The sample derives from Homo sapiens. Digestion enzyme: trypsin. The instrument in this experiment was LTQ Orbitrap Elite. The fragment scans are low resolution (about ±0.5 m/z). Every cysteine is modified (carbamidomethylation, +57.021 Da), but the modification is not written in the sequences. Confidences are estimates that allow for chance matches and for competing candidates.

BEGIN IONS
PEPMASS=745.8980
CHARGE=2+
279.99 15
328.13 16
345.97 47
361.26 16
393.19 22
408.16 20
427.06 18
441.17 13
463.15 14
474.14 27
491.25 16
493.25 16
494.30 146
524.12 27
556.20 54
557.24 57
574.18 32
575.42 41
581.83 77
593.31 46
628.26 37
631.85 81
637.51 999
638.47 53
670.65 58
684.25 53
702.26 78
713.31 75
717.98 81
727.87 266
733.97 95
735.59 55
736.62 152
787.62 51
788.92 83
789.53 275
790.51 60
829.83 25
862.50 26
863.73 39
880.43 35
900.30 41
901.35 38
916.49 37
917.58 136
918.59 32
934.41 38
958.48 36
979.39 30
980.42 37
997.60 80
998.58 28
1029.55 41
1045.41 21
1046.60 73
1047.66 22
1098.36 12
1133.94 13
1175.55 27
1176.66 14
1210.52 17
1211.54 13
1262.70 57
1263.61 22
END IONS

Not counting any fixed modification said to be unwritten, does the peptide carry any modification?
Yes, specifically a SILAC label on K13.

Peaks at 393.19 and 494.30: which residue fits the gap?
The observed gap, 101.11, agrees with the residue mass of threonine (T), 101.05.

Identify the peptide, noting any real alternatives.
EVSEEQPVVTLEK[+4.0251]
Estimated confidence: 0.99
Other possibilities: none

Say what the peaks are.
393.19 is y3; 494.30 is y4; 593.31 is y5; 789.53 is y7; 917.58 is y8; 1046.60 is y9; 1262.70 is y11; 631.85 is y11(2+); 574.18 is b5; 702.26 is b6; 997.60 is b9; 575.42 is y5-18; 1029.55 is y9-17; 556.20 is b5-18; 557.24 is b5-17; 684.25 is b6-18; 880.43 is b8-18; 980.42 is b9-17; 736.62 is prec-18(2+); 790.51 is y7 M+1; 918.59 is y8 M+1; 998.58 is b9 M+1; 1047.66 is y9 M+1; 1263.61 is y11 M+1

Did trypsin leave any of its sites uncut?
Count: 0.